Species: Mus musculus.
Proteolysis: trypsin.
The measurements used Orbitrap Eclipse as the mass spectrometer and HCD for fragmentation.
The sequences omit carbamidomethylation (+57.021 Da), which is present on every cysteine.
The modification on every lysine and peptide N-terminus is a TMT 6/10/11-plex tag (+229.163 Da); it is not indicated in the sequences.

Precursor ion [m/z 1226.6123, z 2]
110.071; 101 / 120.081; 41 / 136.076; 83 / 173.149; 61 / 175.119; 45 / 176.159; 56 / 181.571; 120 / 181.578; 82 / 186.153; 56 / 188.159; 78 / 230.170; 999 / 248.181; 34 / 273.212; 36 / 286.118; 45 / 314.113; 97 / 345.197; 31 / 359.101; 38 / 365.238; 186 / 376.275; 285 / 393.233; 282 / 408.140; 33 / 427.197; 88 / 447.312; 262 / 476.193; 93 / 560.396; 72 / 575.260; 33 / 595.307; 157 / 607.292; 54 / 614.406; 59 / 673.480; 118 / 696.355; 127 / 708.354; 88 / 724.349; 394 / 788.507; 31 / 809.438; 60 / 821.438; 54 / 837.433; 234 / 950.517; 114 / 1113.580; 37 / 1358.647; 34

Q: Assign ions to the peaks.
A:
| m/z | ion |
|---|---|
| 136.076 | imm. Y |
| 230.170 | intact tag |
| 365.238 | a1 |
| 376.275 | y1 |
| 393.233 | b1 |
| 408.140 | internal YED |
| 447.312 | y2 |
| 560.396 | y3 |
| 595.307 | b2 |
| 673.480 | y4 |
| 696.355 | a3 |
| 724.349 | b3 |
| 788.507 | y5 |
| 809.438 | a4 |
| 837.433 | b4 |
| 950.517 | b5 |
| 1113.580 | b6 |

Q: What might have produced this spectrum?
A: YW[Oxidation]ELIYEDCM[Oxidation]DLIAK
Match probability: 90%

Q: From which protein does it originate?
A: Citrate synthase, mitochondrial (Cs, Q9CZU6), residues 194 to 208.

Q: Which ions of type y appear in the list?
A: y1, y2, y3, y4 and y5.